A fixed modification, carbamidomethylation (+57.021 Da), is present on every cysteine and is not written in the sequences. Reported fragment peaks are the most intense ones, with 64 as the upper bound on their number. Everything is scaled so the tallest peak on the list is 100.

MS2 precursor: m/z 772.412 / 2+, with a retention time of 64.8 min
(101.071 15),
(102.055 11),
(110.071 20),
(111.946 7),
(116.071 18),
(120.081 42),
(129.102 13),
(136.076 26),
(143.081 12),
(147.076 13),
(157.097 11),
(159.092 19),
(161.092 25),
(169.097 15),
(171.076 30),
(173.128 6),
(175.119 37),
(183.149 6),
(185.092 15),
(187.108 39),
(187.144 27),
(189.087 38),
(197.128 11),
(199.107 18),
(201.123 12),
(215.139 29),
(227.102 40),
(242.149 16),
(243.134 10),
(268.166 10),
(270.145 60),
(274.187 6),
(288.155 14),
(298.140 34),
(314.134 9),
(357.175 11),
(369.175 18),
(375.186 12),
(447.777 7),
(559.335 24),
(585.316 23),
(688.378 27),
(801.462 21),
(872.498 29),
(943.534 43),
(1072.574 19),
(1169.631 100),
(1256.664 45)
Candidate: STVSPEAAIEWVVR
How sure: 0.99
PTMs: none | Bonds covered: 11 of 13 | Source protein: Uncharacterized AAA domain-containing protein ycf46 (Synpcc7942_0417, Q31R70) | Position in protein: 64-77 | Neutral mass: 1542.809 Da | Termini: one end was not made by the enzyme | Order taken from the database: S1-T2, W11-V12
Annotated peaks: 175.119 [y1] | 274.187 [y2] | 559.335 [y4] | 688.378 [y5] | 801.462 [y6] | 872.498 [y7] | 943.534 [y8] | 1072.574 [y9] | 1169.631 [y10] | 585.316 [y10^2+] | 1256.664 [y11] | 189.087 [b2] | 288.155 [b3] | 375.186 [b4] | 171.076 [b2-H2O] | 270.145 [b3-H2O] | 357.175 [b4-H2O] | 161.092 [a2] | 143.081 [int. AA] | 157.097 [int. SP-CO] | 169.097 [int. VS-H2O] | 173.128 [int. TV-CO] | 185.092 [int. SP] | 187.108 [int. VS] | 199.107 [int. PE-CO] | 201.123 [int. TV] | 215.139 [int. IE-CO] | 227.102 [int. PE] | 243.134 [int. IE] | 298.140 [int. PEA] | 314.134 [int. SPE] | 369.175 [int. PEAA] | 102.055 [imm E] | 159.092 [imm W]

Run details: Derived from Synechococcus elongatus PCC 7942 = FACHB-805. Recorded for this sample: strain: PCC 7942; material: isolated thylakoid membranes; genotype: wild type; medium: BG11; treatment: growth light (40 µmol photons m-2 s-1); time: 14 days. enzyme=trypsin. Spectra were acquired on Q Exactive.